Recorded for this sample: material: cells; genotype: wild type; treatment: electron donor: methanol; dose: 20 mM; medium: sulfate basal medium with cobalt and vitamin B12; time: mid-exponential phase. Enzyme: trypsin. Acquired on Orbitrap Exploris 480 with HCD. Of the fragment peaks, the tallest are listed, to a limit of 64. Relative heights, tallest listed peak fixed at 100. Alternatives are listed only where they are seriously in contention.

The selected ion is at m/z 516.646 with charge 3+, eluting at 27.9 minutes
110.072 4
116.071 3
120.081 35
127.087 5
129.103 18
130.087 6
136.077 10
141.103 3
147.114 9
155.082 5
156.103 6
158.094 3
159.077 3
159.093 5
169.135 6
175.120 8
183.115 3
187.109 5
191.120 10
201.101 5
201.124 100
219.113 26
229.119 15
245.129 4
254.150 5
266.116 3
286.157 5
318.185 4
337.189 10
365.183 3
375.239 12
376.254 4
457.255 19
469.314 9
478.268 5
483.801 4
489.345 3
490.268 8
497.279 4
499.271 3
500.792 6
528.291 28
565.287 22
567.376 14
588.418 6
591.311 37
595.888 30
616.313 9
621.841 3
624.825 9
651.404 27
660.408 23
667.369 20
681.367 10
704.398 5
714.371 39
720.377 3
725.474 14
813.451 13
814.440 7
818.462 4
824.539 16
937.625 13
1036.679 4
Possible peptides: {"DIEGPVLVHVLTKK": 0.99}
Modifications: none
Elemental formula: C71H122N18O20
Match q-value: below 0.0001
Protein match: 1-deoxy-D-xylulose-5-phosphate synthase (dxs, A0A4V0YQT4)
Position in protein: 275-288
Peak assignments:
- H immonium, 110.072
- y1-H2O+, 129.103
- y1-NH3+, 130.087
- y1+, 147.114
- a2+, 201.124
- b2+, 229.119
- int. GPV, 254.150
- y3+, 376.254
- y8++, 469.314
- y4+, 489.345
- y10++, 567.376
- y5+, 588.418
- y11++, 595.888
- y12-H2O++, 651.404
- y12++, 660.408
- y6+, 725.474
- y7+, 824.539
- y8+, 937.625
- y9+, 1036.679
Looks chimeric with: FAVWAPNAR (2+, m/z 516.28): y1+ 175.120, b2+ 219.113, b3+ 318.185, y4+ 457.255, y5+ 528.291, y6+ 714.371